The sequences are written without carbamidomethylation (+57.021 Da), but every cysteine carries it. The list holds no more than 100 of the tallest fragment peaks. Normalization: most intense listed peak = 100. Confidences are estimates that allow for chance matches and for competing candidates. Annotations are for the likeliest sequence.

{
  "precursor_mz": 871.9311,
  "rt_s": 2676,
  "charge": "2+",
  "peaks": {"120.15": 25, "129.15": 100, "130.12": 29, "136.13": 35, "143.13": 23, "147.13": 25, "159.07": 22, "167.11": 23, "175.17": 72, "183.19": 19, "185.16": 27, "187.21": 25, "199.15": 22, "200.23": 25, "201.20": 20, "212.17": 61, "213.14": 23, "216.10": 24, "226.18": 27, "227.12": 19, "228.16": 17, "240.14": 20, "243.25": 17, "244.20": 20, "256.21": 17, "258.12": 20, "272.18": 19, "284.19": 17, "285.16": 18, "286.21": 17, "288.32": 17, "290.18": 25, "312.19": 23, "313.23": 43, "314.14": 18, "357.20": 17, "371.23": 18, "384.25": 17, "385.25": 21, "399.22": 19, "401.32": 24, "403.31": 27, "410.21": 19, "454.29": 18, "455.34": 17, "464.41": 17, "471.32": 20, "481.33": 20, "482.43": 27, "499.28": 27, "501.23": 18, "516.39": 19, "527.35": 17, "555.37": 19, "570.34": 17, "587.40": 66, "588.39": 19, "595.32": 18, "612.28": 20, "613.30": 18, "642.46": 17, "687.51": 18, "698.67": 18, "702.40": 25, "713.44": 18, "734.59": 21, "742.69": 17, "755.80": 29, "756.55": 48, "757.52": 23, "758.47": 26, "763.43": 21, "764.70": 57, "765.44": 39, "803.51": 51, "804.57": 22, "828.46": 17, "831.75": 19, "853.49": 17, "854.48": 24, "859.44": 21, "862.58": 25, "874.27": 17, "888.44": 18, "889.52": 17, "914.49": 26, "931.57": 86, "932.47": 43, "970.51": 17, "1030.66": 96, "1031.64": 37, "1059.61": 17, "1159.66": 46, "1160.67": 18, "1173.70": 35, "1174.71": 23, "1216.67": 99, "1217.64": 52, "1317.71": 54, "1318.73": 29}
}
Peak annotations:
  1216.67 y11
  1030.66 y9
  931.57 y8
  175.17 y1
  587.40 y5
  1317.71 y12
  1217.64 y11 iso1
  803.51 y7
  1159.66 y10
  932.47 y8 iso1
  1031.64 y9 iso1
  1318.73 y12 iso1
  403.31 y3
  499.28 a5
  914.49 y8-NH3
  702.40 y6
  290.18 y2
  187.21 a2
  312.19 b3
  804.57 y7 iso1
  385.25 y3-H2O
  516.39 y4
  588.39 y5 iso1
  272.18 y2-H2O
  1160.67 y10 iso1
  713.44 b7
  527.35 b5
  284.19 a3
  570.34 y5-NH3
Top hit: VDPNTGEVQTDALLDR
How sure: 99%
Molecular formula: C72H119N21O29; Mass error: -0.3 ppm; Matched intensity: 39%; Bond coverage: 13 of 15; Precursor neutral mass: 1741.848 Da

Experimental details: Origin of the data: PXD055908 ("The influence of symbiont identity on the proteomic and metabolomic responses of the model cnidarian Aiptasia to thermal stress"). The analysed material came from Exaiptasia diaphana. Sample conditions: material: host tissue fraction (symbionts removed). Protease used: trypsin. Fragmentation by HCD; spectra measured on Orbitrap Fusion Lumos. Fragment masses are of low resolution, good to about 0.5 m/z.